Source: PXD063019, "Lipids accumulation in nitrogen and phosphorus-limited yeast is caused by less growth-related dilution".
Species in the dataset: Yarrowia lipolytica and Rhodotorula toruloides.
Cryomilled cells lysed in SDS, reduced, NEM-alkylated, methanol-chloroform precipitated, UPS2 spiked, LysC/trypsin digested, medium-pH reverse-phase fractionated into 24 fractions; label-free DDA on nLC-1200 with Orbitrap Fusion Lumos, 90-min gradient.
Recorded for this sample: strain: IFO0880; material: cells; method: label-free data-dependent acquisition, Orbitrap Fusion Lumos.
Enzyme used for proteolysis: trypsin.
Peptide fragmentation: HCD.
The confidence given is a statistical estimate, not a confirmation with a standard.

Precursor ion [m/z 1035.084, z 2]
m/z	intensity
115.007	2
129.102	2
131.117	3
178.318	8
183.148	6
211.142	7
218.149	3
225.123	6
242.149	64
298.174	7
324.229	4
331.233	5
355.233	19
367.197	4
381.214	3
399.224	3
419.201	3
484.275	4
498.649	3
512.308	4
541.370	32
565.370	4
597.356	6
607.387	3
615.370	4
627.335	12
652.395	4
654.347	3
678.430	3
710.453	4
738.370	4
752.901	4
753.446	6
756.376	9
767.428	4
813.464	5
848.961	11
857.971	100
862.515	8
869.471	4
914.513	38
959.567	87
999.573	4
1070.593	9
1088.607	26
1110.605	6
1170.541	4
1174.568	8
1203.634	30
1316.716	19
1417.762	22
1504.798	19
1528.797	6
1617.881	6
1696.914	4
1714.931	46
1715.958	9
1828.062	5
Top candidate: IQLPLSTLDEPPSHPLLAK
Reliability: 0.99
Modifications: none
Formula: C95H157N23O28
Monoisotopic mass: 2068.1568 Da
Matched intensity: 86%
Backbone bonds with an ion: 14 of 18
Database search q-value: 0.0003
Taxon: Rhodotorula toruloides
Peak identities:
  218.149 y2
  331.233 y3
  541.370 y5
  678.430 y6
  862.515 y8
  959.567 y9
  1088.607 y10
  1203.634 y11
  1316.716 y12
  1417.762 y13
  1504.798 y14
  752.901 y14²⁺
  1617.881 y15
  1714.931 y16
  857.971 y16²⁺
  914.513 y17²⁺
  242.149 b2
  355.233 b3
  565.370 b5
  652.395 b6
  753.446 b7
  1110.605 b10
  1528.797 b14
  129.102 y1-H2O
  1070.593 y10-H2O
  1696.914 y16-H2O
  848.961 y16-H2O²⁺
  225.123 b2-NH3
  183.148 LP-CO internal
  211.142 LP internal
  298.174 PLS internal
  324.229 LPL internal
  399.224 PLST internal
  419.201 PPSH internal
  512.308 PLSTL internal
  627.335 PLSTLD internal